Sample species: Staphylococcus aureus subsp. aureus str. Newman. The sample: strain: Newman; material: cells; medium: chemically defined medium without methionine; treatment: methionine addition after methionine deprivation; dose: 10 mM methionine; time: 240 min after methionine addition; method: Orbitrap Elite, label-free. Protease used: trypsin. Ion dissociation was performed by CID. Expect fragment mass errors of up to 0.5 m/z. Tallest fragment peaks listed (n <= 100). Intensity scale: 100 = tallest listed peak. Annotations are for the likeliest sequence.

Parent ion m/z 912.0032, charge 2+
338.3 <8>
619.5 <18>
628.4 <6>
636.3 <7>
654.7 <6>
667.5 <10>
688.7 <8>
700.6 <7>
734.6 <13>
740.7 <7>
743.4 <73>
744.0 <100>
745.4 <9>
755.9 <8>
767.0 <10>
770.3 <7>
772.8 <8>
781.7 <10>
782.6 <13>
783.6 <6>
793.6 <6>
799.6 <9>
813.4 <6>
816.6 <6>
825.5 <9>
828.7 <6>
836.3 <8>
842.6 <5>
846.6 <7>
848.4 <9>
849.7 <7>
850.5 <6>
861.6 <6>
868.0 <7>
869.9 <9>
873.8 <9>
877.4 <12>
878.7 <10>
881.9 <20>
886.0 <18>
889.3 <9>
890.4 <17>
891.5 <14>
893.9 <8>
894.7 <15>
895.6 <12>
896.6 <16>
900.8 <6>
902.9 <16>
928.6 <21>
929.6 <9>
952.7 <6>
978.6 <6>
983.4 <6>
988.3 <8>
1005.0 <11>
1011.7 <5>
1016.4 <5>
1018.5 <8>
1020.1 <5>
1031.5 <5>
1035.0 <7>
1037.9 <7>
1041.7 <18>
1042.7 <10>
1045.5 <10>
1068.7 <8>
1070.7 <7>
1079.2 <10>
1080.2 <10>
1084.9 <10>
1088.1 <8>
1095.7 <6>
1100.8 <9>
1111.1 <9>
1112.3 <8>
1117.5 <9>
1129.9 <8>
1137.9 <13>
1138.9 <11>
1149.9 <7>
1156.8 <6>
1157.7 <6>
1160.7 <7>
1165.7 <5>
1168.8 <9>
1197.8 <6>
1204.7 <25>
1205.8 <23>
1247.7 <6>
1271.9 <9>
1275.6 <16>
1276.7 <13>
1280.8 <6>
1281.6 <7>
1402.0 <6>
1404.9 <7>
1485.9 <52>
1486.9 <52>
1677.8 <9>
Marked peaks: 667.5: y5, 928.6: y7 +NF, 1041.7: y8 +I, 1204.7: y9 +Y, 1275.6: y10 +A, 1485.9: y12 +PL, 743.4: y12++, 849.7: y14++ +LV, 338.3: b3 +[+26.0157]-VLV, 619.5: b6 +PLA, 782.6: b7 +Y, 1156.8: b10 +INF, 1271.9: b11 +D, 902.9: parent-H2O++, 783.6: b7 iso1, 929.6: y7 iso1, 1042.7: y8 iso1, 1205.8: y9 iso1, 1276.7: y10 iso1, 1486.9: y12 iso1
Sequence: [+26.0157]-VLVPLAYINFDEYIK
Certainty: highly likely
PTMs: an acetaldehyde adduct on the N-terminus; Calculated mass: 1821.9917 Da; Mass error: +0.1 ppm; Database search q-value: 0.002